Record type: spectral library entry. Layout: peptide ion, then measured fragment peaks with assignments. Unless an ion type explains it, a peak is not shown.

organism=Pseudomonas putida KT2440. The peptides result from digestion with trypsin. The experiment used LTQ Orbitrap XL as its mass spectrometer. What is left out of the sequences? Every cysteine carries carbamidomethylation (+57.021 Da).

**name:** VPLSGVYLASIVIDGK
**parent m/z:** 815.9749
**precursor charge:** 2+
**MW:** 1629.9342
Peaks
169.133,"29" <a2>
183.149,"52" <internal PL-CO>
197.128,"95" <b2>
204.134,"28" <y2>
211.144,"39" <internal PL>
310.213,"11" <b3>
319.161,"36" <y3>
432.246,"11" <y4>
454.268,"54" <b5>
531.312,"21" <y5>
766.426,"39" <y15++>
802.468,"23" <y8>
915.542,"11" <y9>
1078.612,"100" <y10>
1234.708,"12" <y12>
1321.734,"94" <y13>
1434.810,"10" <y14>
END
Conf.: very high

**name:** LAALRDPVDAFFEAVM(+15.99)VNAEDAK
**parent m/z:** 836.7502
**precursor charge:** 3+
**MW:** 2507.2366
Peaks
476.265,"40" <b9++>
533.258,"23" <y5>
647.298,"91" <y6>
658.847,"10" <b12++>
746.367,"33" <y7>
829.403,"45" <y8-CH4SO>
893.405,"42" <y8>
928.476,"36" <y9-CH4SO>
992.471,"38" <y9>
999.510,"33" <y10-CH4SO>
1022.558,"100" <b10>
1063.516,"37" <y10>
1169.633,"89" <b11>
END
Conf.: high

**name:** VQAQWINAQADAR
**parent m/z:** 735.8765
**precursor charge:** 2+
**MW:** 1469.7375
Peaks
175.118,"49" <y1>
200.102,"15" <internal QA>
211.107,"7" <b2-NH3>
228.133,"100" <b2>
246.155,"28" <y2>
299.171,"23" <b3>
745.358,"66" <y7>
858.440,"49" <y8>
1044.511,"81" <y9>
1172.568,"18" <y10>
1243.615,"69" <y11>
END
Conf.: very high

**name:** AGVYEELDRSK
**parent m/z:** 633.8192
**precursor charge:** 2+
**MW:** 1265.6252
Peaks
129.102,"27" <y1-H2O>
136.075,"90" <Y immonium>
200.138,"5" <a3>
228.133,"82" <b3>
293.112,"13" <internal YE>
390.244,"27" <y3>
505.269,"18" <y4>
520.255,"99" <y8++>
569.791,"6" <y9++>
598.304,"21" <y10++>
618.357,"24" <y5>
747.395,"75" <y6>
876.439,"100" <y7>
1039.504,"98" <y8>
END
Conf.: very high